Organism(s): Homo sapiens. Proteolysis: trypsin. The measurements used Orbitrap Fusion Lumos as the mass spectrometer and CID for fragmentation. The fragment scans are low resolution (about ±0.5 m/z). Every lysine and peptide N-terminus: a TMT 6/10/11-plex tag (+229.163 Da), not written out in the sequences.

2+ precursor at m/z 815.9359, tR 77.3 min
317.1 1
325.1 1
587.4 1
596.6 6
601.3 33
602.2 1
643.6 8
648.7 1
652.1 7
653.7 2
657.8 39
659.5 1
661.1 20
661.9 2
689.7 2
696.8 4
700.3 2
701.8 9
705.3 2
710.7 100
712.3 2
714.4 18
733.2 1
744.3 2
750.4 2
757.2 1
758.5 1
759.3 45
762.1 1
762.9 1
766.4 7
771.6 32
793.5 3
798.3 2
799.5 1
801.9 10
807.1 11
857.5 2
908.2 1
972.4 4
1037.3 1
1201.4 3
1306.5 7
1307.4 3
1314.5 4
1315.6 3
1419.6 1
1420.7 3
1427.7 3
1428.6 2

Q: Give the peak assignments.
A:
m/z 601.3: b9++
m/z 657.8: b10++
m/z 714.4: b11++
m/z 744.3: b4+
m/z 771.6: b12++
m/z 807.1: parent-H2O++
m/z 857.5: b5+
m/z 972.4: b6+
m/z 1201.4: b9+
m/z 1314.5: b10+
m/z 1315.6: b10+ isotope
m/z 1427.7: b11+
m/z 1428.6: b11+ isotope

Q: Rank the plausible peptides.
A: HLYTLDGGDIINA
Posterior probability: 99%

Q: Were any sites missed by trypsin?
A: There are none.

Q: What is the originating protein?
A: Small ribosomal subunit protein RACK1 (RACK1, P63244), residues 226 to 238.

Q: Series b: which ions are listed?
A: b4, b5, b6, b9, b10, b11 and b12.